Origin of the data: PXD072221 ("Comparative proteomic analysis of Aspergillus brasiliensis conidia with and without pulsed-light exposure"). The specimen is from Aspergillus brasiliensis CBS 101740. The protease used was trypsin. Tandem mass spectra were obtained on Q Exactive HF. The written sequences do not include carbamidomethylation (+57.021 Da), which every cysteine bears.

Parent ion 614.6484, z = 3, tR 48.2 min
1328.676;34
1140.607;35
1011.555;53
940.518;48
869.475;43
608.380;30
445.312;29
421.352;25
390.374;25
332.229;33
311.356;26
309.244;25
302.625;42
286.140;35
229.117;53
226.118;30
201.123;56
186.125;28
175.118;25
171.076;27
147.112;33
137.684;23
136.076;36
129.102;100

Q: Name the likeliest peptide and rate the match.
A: IDGVESTEAANFYLGKK
Assignment confidence: 99%

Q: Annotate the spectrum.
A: 129.102 = y1-H2O, 201.123 = a2, 229.117 = b2, 1011.555 = y9, 940.518 = y8, 869.475 = y7, 136.076 = imm Y, 286.140 = b3, 1140.607 = y10, 1328.676 = y12, 332.229 = y3, 147.112 = y1, 608.380 = y5, 445.312 = y4, 186.125 = internal GK